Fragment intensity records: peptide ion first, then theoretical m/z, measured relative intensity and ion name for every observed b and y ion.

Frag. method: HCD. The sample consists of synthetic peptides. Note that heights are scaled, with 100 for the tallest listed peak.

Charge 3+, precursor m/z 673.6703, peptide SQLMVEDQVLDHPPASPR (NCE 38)
175.1190   5 = y1
216.0979   87 = b2
272.1717   7 = y2
312.6768   8 = y6++
329.1819   27 = b3
359.2037   5 = y3
381.2063   5 = y7++
430.2408   3 = y4
460.2224   2 = b4
495.2618   3 = y9++
527.2936   23 = y5
544.7960   3 = y10++
608.8253   4 = y11++
624.3464   100 = y6
666.3387   6 = y12++
730.8600   6 = y13++
761.4053   58 = y7
780.3943   7 = y14++
845.9145   3 = y15++
876.4323   12 = y8
902.4565   2 = y16++
989.5163   21 = y9
1088.5847   7 = y10
1216.6433   2 = y11
1331.6703   3 = y12
1460.7129   2 = y13

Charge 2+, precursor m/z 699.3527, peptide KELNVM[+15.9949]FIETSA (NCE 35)
177.0870   100 = y2
258.1448   7 = b2
278.1347   24 = y3
366.1915   41 = b6++
371.2289   10 = b3
407.1772   4 = y4
439.7257   12 = b7++
485.2718   7 = b4
496.2677   2 = b8++
520.2613   2 = y5
560.7890   1 = b9++
584.3402   32 = b5
611.3128   2 = b10++
731.3756   42 = b6
878.4440   59 = b7
991.5281   23 = b8
1120.5707   15 = b9
1221.6184   4 = b10

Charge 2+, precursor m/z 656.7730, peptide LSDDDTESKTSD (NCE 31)
134.0448   11 = y1
201.1234   71 = b2
221.0768   30 = y2
316.1503   15 = b3
322.1245   12 = y3
384.1745   2 = y7++
431.1772   18 = b4
450.2195   38 = y4
537.2515   72 = y5
546.2042   14 = b5
647.2519   4 = b6
666.2941   41 = y6
767.3417   52 = y7
776.2945   3 = b7
863.3265   3 = b8
882.3687   38 = y8
991.4214   4 = b9
997.3956   44 = y9
1092.4691   12 = b10
1112.4226   81 = y10
1199.4546   100 = y11

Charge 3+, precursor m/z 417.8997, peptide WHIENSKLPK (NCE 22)
147.1128   15 = y1
244.1656   19 = y2
286.6920   8 = y5++
324.1455   46 = b2
343.7134   8 = y6++
357.2496   19 = y3
408.2347   12 = y7++
437.2296   8 = b3
464.7767   100 = y8++
485.3446   8 = y4
504.7667   12 = b8++
533.3062   92 = y9++
553.2931   15 = b9++
566.2722   4 = b4
686.4196   8 = y6
815.4622   4 = y7

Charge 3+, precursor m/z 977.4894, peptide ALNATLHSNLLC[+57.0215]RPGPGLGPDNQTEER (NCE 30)
175.1190   33 = y1
299.1714   33 = b3
776.3533   67 = y6
1105.5345   100 = y20++
1174.0640   100 = y21++
1230.6061   33 = y22++

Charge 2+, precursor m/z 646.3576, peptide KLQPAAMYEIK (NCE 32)
147.1128   23 = y1
242.1863   13 = b2
260.1969   29 = y2
370.2449   30 = b3
389.2395   8 = y3
461.7388   6 = y8++
516.7628   24 = b9++
552.3028   16 = y4
609.3719   5 = b6
683.3433   11 = y5
740.4124   13 = b7
754.3804   9 = y6
825.4175   9 = y7
903.4757   5 = b8
922.4703   100 = y8
1032.5183   28 = b9
1050.5288   12 = y9
1145.6023   5 = b10
1163.6129   15 = y10